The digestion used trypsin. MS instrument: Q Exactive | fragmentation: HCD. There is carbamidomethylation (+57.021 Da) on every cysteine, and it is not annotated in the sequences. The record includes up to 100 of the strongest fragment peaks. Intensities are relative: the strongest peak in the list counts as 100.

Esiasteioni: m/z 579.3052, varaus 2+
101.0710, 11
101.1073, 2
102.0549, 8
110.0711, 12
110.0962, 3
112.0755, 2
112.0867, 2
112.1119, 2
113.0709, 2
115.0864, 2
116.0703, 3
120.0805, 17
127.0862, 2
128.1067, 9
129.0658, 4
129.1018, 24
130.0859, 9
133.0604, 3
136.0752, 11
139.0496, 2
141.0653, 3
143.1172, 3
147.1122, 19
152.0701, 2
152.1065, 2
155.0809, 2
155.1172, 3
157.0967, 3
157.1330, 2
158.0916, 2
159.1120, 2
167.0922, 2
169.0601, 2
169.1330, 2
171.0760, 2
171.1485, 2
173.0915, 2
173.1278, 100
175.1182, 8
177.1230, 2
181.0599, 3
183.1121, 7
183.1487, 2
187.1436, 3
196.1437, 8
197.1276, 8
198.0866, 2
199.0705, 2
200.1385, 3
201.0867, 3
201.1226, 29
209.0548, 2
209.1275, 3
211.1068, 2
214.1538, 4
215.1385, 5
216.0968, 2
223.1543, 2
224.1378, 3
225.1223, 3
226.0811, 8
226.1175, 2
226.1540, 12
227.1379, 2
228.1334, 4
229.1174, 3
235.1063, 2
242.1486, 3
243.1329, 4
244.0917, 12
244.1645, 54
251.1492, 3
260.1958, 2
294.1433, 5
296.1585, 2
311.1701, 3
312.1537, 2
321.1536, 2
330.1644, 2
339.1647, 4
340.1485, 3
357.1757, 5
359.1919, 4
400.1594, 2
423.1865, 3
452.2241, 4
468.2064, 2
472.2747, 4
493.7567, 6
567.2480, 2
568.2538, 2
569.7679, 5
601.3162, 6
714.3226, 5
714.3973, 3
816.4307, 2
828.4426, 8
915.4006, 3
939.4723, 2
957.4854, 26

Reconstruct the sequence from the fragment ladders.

Neutral precursor mass: 1156.596 Da, from m/z 579.3052 at charge 2+.

Here is the y series, read from the C-terminus and starting from water plus a proton (19.018):
y1 147.1122: +128.0944 = K
y2 244.1645: +97.0523 = P
y3 359.1919: +115.0274 = D
y4 472.2747: +113.0828 = L/I
y5 601.3162: +129.0415 = E
y6 714.3973: +113.0811 = L/I
y7 828.4426: +114.0453 = N
y8 957.4854: +129.0428 = E
What remains between the final y ion and the whole peptide (MH+)? 200.12 = a gap consistent with L/I + S, or T + V

From the N-terminus, the b series, with one proton (1.007) as its origin:
b2 201.1226: +200.1153 = a gap consistent with L/I + S, or T + V
b3 330.1644: +129.0418 = E

Result: <gap 200.1153>ENLELDPK, incomplete where a mass is shown. Read L as L or I.

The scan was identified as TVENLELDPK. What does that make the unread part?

The gap of 200.1153 is TV, calculated 200.116.
Calculated mass 1156.598 Da; observed 1156.596 Da.

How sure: secure, 99%
Peak identities: imm. K = 101.11, imm. E = 102.05, y1-H2O = 129.10, y1-NH3 = 130.09, y1 = 147.11, a2 = 173.13, b2-H2O = 183.11, internal-NL-CO = 200.14, b2 = 201.12, internal-VE-H2O = 211.11, internal-LE-CO = 215.14, internal-EN-CO = 216.10, internal-LE-H2O = 225.12, internal-EN-H2O = 226.08, y2-H2O = 226.15, y2-NH3 = 227.14, internal-NL = 228.13, internal-VE = 229.12, internal-LE = 243.13, internal-EN = 244.09, y2 = 244.16, b3-H2O = 312.15, b3 = 330.16, internal-ENL-H2O = 339.16, internal-ENL = 357.18, y3 = 359.19, y4 = 472.27, y5 = 601.32, y6 = 714.40, y7 = 828.44, y8-H2O = 939.47, y8 = 957.49